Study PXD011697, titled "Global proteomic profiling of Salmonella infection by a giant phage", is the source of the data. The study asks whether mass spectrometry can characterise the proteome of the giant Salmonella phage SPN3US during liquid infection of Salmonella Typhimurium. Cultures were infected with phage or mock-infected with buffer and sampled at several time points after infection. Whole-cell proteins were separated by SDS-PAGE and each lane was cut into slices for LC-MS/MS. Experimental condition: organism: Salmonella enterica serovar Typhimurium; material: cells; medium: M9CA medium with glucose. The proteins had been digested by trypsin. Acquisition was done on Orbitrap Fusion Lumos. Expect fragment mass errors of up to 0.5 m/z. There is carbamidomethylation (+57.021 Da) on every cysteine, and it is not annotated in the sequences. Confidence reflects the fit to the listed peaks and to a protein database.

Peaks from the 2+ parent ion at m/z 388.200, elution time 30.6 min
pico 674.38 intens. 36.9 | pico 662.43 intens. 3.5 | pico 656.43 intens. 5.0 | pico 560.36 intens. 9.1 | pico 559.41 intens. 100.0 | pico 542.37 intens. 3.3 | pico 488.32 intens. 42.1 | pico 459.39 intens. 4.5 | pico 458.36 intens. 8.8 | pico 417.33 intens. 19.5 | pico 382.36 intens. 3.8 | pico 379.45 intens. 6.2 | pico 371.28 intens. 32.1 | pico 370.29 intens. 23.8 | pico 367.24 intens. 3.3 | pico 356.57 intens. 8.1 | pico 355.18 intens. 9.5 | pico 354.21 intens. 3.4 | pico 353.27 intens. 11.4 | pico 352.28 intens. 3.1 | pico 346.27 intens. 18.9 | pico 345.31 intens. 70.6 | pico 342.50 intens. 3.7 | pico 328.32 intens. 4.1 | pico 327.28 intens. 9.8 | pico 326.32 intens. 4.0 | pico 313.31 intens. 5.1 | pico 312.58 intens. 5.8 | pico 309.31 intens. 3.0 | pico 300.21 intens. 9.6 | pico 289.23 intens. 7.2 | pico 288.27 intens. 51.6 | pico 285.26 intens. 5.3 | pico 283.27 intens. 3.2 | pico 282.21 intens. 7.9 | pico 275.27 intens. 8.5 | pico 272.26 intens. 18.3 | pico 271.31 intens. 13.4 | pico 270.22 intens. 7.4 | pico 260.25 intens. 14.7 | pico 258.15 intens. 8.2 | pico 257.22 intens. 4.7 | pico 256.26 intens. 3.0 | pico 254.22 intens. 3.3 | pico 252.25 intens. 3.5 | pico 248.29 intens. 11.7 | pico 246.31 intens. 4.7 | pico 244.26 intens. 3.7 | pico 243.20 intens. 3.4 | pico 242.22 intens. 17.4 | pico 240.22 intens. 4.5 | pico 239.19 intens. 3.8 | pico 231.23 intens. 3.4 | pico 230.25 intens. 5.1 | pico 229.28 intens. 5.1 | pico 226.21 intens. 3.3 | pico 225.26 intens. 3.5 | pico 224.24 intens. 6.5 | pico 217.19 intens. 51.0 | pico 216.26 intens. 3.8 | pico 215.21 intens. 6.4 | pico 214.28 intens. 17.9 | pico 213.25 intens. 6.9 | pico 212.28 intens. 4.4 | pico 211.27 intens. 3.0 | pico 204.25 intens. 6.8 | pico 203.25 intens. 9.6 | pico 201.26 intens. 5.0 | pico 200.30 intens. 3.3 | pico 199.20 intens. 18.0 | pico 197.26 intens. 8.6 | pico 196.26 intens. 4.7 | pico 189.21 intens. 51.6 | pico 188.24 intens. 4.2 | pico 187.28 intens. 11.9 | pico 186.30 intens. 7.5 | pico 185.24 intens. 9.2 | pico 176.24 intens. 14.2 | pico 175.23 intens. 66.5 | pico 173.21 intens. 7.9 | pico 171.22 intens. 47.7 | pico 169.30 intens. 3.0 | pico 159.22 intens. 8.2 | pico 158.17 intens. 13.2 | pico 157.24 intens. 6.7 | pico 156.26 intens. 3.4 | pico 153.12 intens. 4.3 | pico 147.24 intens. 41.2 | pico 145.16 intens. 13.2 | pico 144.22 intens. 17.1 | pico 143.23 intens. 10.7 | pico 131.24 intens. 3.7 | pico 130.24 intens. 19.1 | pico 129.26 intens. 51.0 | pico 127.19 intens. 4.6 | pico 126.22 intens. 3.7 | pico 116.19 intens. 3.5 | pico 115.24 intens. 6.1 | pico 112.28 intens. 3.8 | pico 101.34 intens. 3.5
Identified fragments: 559.41 y5; 175.23 y1; 189.21 a2; 288.27 y2; 217.19 b2; 488.32 y4; 674.38 y6; 417.33 y3; 199.20 b2-H2O; 260.25 a3; 158.17 y1-NH3; 560.36 y5 M+1; 656.43 y6-H2O; 542.37 y5-NH3
Call: TDAAELR
Confidence in the match: 99%
Alternative assignments: -
Modifications: none; Calculated monoisotopic mass: 774.3872 Da; Intensity explained: 37%; Stretches of unproven order: none